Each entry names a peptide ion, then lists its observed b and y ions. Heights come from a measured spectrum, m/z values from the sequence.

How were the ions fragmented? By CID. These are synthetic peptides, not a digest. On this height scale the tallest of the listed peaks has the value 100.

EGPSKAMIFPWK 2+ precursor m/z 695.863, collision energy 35
284.124[16] <b3>
333.192[8] <y2>
430.245[60] <y3>
481.244[4] <b9(2+)>
577.313[48] <y4>
602.831[36] <y10(2+)>
622.810[8] <b11(2+)>
631.342[100] <y11(2+)>
814.413[20] <b8>
821.438[24] <y6>
892.475[64] <y7>
961.481[40] <b9>
1020.570[12] <y8>
1244.613[20] <b11>

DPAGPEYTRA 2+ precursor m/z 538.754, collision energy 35
213.087[11] <b2>
246.156[3] <y2>
284.124[32] <b3>
341.146[36] <b4>
347.204[11] <y3>
368.685[36] <y6(2+)>
397.196[9] <y7(2+)>
432.714[13] <y8(2+)>
438.198[6] <b5>
481.241[53] <y9(2+)>
494.230[25] <b9(2+)>
510.267[18] <y4>
567.241[7] <b6>
639.310[7] <y5>
730.304[14] <b7>
736.362[100] <y6>
793.384[91] <y7>
831.352[4] <b8>
864.421[21] <y8>

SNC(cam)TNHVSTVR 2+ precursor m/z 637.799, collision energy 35
202.082[2] <b2>
274.187[7] <y2>
281.171[1] <y5(2+)>
357.635[5] <b6(2+)>
362.113[18] <b3>
375.235[13] <y3>
462.267[100] <y4>
463.161[12] <b4>
501.209[1] <b9(2+)>
537.261[59] <y9(2+)>
550.743[2] <b10(2+)>
561.336[54] <y5>
577.203[22] <b5>
594.283[10] <y10(2+)>
698.394[50] <y6>
714.262[29] <b6>
812.437[29] <y7>
813.331[51] <b7>
900.363[8] <b8>
913.485[50] <y8>
1001.411[4] <b9>
1073.516[20] <y9>
1100.479[12] <b10>

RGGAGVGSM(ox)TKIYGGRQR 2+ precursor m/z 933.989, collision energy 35
573.322[3] <y5>
782.904[2] <b16(2+)>
827.428[2] <y16(2+)>
846.934[18] <b17(2+)>
855.939[100] <y17(2+)>
890.415[1] <b10>

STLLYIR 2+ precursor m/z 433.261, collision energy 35
175.119[6] <y1>
189.087[32] <b2>
288.203[18] <y2>
302.171[19] <b3>
339.221[35] <y5(2+)>
389.745[3] <y6(2+)>
415.255[58] <b4>
451.266[78] <y3>
564.350[72] <y4>
578.318[10] <b5>
677.434[100] <y5>
691.403[6] <b6>

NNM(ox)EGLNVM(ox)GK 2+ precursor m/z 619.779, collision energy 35
204.134[13] <y2>
229.093[14] <b2>
351.170[50] <y3>
376.129[26] <b3>
432.218[3] <y8(2+)>
450.238[37] <y4>
505.171[30] <b4>
505.736[53] <y9(2+)>
562.193[18] <b5>
562.757[53] <y10(2+)>
564.281[100] <y5>
675.277[20] <b6>
677.365[24] <y6>
734.387[95] <y7>
789.320[13] <b7>
863.429[74] <y8>
888.388[22] <b8>
1010.465[46] <y9>
1035.423[18] <b9>
1092.445[3] <b10>

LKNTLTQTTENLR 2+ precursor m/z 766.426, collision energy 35
242.186[5] <b2>
288.203[2] <y2>
356.229[5] <b3>
402.246[8] <y3>
457.277[6] <b4>
531.289[8] <y4>
570.361[18] <b5>
632.336[17] <y5>
671.409[8] <b6>
709.884[22] <y12(2+)>
733.384[33] <y6>
799.467[7] <b7>
861.442[31] <y7>
900.515[6] <b8>
962.490[100] <y8>
1001.563[3] <b9>
1075.574[27] <y9>
1130.605[6] <b10>
1176.622[24] <y10>
1244.648[2] <b11>
1290.665[53] <y11>
1357.732[4] <b12>

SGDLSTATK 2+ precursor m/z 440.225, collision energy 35
145.061[14] <b2>
147.113[8] <y1>
248.160[7] <y2>
260.088[58] <b3>
310.684[1] <y6(2+)>
319.198[7] <y3>
368.198[7] <y7(2+)>
373.172[36] <b4>
396.709[4] <y8(2+)>
420.245[24] <y4>
460.204[9] <b5>
507.277[100] <y5>
561.251[4] <b6>
620.361[53] <y6>
632.289[4] <b7>
733.336[9] <b8>
735.388[51] <y7>
792.410[7] <y8>

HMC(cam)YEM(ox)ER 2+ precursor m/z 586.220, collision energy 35
175.119[3] <y1>
269.107[42] <b2>
304.162[1] <y2>
429.137[3] <b3>
451.197[5] <y3>
452.170[3] <y6(2+)>
517.691[17] <y7(2+)>
580.240[5] <y4>
592.201[1] <b4>
721.243[7] <b5>
743.303[22] <y5>
868.279[2] <b6>
903.333[100] <y6>
997.321[7] <b7>
1034.374[38] <y7>